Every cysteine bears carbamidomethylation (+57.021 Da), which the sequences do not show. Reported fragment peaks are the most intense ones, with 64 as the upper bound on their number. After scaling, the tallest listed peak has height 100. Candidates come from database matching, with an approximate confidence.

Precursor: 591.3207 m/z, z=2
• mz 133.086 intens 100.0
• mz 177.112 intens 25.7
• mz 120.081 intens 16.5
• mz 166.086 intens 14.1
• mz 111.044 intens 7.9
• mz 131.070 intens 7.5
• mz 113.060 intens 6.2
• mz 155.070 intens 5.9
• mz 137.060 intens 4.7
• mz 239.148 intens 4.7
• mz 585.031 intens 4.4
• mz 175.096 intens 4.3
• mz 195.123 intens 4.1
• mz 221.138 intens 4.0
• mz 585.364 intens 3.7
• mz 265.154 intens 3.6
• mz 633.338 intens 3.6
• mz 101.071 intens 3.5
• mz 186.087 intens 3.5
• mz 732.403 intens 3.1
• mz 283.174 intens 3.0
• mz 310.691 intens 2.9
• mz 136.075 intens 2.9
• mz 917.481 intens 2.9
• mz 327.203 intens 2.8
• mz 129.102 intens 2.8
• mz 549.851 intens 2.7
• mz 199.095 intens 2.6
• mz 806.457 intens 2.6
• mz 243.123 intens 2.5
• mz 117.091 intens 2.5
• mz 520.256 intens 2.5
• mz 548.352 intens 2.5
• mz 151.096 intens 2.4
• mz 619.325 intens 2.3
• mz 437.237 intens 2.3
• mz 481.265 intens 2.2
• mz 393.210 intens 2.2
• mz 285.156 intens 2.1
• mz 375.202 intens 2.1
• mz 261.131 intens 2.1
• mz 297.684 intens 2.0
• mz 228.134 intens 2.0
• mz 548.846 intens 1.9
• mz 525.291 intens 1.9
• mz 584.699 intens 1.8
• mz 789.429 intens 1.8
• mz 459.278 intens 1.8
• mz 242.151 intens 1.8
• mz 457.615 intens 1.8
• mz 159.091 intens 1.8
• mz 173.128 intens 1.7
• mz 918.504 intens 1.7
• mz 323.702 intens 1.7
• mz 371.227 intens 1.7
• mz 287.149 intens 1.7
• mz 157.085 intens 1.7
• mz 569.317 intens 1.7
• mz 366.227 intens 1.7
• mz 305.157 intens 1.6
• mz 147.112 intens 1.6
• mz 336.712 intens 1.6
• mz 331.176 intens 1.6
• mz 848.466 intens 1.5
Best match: LPFFQVGQVF
Assignment confidence: likely
Ions assigned: 166.086 y1+; 265.154 y2+; 393.210 y3+; 633.338 b5+; 732.403 b6+; 789.429 b7+; 917.481 b8+; 375.202 y3-H2O+; 101.071 Imm-Q; 120.081 Imm-F

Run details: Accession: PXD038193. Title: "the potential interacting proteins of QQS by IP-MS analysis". Derived from Arabidopsis thaliana. The digest was prepared with trypsin. Mass spectrometer: LTQ. Fragmentation method: HCD.